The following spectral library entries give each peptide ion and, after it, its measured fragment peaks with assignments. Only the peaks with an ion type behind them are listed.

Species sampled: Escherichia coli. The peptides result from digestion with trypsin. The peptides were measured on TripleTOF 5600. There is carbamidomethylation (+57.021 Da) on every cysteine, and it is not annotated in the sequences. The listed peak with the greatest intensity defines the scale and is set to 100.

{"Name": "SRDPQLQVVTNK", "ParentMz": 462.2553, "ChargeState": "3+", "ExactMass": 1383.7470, "peaks": [[226.125, 17, "b2-18"], [242.149, 38, "int(QL)"], [244.132, 21, "y2-17"], [261.156, 17, "y2"], [341.151, 12, "b3-18"], [342.144, 21, "b3-17"], [359.167, 100, "b3"], [362.209, 23, "y3"], [456.213, 25, "b4"], [560.351, 27, "y5"], [567.247, 17, "b5-17"], [584.268, 50, "b5"], [669.366, 13, "a6"], [670.398, 8, "y6-18"], [671.364, 12, "y6-17"], [680.323, 8, "b6-17"], [697.355, 12, "b6"], [825.411, 8, "b7"]]}
Posterior probability: 0.99